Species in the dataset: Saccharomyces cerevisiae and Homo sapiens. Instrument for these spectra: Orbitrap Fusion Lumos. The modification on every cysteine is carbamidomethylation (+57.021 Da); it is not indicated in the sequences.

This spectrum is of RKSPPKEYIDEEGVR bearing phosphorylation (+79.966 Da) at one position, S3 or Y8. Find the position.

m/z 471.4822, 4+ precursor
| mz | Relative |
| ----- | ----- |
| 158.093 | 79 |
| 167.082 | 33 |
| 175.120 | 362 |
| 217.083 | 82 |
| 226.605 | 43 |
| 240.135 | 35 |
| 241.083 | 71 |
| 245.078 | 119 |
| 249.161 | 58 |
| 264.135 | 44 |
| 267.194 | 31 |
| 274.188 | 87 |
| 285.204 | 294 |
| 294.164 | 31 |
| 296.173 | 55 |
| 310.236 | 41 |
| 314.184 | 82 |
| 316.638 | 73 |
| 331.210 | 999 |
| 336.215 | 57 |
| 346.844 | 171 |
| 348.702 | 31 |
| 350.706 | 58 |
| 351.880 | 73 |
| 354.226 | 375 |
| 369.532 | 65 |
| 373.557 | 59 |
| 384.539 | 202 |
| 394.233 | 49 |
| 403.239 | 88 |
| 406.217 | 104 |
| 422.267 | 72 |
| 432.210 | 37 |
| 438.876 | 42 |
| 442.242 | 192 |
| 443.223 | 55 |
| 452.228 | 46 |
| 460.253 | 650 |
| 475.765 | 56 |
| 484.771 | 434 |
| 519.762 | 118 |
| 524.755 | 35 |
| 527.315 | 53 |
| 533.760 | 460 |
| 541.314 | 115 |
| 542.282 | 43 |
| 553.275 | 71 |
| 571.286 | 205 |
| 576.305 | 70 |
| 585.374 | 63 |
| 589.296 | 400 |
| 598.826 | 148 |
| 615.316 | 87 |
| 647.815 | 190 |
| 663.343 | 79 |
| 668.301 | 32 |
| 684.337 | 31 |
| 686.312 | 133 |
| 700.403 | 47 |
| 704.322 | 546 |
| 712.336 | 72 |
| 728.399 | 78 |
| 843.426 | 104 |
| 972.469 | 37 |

Judged by b3(2+) at 226.605 and b7(2+) at 452.228, the fit is to S3 and not to Y8. The site of modification is S3; the peptide is RKS[Phospho]PPKEYIDEEGVR.

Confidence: almost certain, 99%
Peaks accounted for: y1 175.120, y2 274.188, y3 331.210, y4 460.253, y5 589.296, y6 704.322, b2 285.204, b3(2+) 226.605, b7(2+) 452.228, b8(2+) 533.760, b10(2+) 647.815, b10(3+) 432.210, b11(2+) 712.336, y1-NH3 158.093, y3-NH3 314.184, y4-H2O 442.242, y4-NH3 443.223, y5-H2O 571.286, y6-H2O 686.312, b2-H2O 267.194, b3-H3PO4 354.226, b7-H3PO4(2+) 403.239, b8-H3PO4(2+) 484.771, b8-H2O(2+) 524.755, b9-H3PO4(2+) 541.314, b10-H3PO4(2+) 598.826, b11-H3PO4(2+) 663.343, int DE-CO 217.083, int DE 245.078, int PPKEY 615.316, int PPKEYI 728.399